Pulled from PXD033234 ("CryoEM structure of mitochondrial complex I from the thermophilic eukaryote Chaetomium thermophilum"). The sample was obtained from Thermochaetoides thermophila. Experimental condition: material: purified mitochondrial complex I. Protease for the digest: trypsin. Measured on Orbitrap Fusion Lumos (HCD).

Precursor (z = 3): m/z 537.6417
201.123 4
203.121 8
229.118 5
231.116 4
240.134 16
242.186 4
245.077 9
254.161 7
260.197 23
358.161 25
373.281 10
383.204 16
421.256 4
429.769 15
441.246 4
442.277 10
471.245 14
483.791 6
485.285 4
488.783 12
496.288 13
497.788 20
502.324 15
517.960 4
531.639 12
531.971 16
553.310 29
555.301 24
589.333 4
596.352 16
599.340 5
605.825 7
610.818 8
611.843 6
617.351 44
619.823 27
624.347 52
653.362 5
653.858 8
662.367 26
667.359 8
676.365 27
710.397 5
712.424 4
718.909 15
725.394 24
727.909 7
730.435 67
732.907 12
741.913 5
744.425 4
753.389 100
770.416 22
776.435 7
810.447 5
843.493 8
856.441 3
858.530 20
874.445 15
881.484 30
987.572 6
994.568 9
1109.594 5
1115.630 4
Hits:
- RPEIGAEKIDELLK - 99%
Modified residues: none
Monoisotopic mass: 1609.9039 Da
Error: -0.4 ppm
Intensity explained: 83%
Cleavages seen: 13 of 13
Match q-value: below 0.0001
Taxon: Chaetomium thermophilum
Precursor neutral mass: 1609.903 Da
Order taken from the database: none
Peak identities: y2 260.20, y3 373.28, y4 502.32, y5 617.35, y6 730.44, y7 858.53, y7^2+ 429.77, y8 987.57, y10 1115.63, y13^2+ 727.91, b2 254.16, b3 383.20, b4 496.29, b5 553.31, b6 624.35, b7 753.39, b8 881.48, b8^2+ 441.25, b9 994.57, b9^2+ 497.79, b10 1109.59, b10^2+ 555.30, b11^2+ 619.82, b12^2+ 676.37, b13^2+ 732.91, y2-H2O 242.19, y5-H2O 599.34, y6-H2O 712.42, y7-NH3^2+ 421.26, y8-H2O^2+ 485.29, y13-H2O^2+ 718.91, b4-NH3^2+ 240.13, b9-H2O^2+ 488.78, b11-H2O^2+ 610.82, b12-H2O^2+ 667.36, a6 596.35, a7 725.39, prec-H2O^3+ 531.64, prec-NH3^3+ 531.97, int. ID-CO 201.12, int. ID 229.12, int. DE 245.08, int. IDE 358.16, int. IDEL 471.25